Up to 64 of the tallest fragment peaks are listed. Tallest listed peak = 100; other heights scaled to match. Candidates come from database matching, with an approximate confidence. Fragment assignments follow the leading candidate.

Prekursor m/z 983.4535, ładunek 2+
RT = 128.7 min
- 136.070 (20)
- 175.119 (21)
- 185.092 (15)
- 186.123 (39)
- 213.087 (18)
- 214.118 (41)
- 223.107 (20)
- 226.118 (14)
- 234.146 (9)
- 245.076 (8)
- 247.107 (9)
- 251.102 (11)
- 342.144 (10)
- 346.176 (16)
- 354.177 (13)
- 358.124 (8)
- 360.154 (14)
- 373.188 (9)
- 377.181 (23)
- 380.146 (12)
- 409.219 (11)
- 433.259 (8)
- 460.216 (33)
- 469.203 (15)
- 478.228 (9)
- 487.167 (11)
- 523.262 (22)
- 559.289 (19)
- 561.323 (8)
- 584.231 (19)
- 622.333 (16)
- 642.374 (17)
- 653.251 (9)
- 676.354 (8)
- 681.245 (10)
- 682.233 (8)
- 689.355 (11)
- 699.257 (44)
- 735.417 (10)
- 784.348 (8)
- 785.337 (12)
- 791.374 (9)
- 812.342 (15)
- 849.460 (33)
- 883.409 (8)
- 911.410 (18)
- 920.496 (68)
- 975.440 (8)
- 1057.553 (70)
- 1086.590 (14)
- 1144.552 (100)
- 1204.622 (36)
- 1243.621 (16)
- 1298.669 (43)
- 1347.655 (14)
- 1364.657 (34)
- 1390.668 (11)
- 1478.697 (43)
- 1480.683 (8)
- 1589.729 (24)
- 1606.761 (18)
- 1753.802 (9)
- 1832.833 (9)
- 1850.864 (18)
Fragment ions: y_1 (175.119), a_2 (185.092), b_2 (213.087), b_3-H2O (342.144), b_3 (360.154), int. PFQ (373.188), y_3 (409.219), y_4 (523.262), y_5 (622.333), y_6 (735.417), y_7 (849.460), y_8 (920.496), y_9 (1057.553), y_10 (1204.622), y_11 (1364.657), y_12 (1478.697), y_13-NH3 (1589.729), y_13 (1606.761), y_14 (1753.802), y_15 (1850.864)
Candidate peptides:
- DPFQNC[+57.0215]FHANLVNSFR (prob. 0.99)
Modified residues: carbamidomethylation on C6
Monoisotopic mass: 1964.8952 Da
Mass error: -1.4 ppm
Share of listed intensity explained: 39%
Taxon: Schistosoma mansoni
Observed mass: 1964.892 Da
Order taken from the database: S14-F15
Likely interfering peptide: NVYTVFVPQQDDDIVSK [z=2] - b_2 (214.118), y_2 (234.146), b_3 (377.181), b_4 (478.228), y_5 (561.323), y_6 (676.354), y_7 (791.374), y_10 (1144.552), y_11 (1243.621)

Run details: In terms of species, the sample is from Schistosoma mansoni. Sample details: material: male posterior third (back end); time: adult, 45 days after mouse infection; sex: male. Protease used: trypsin.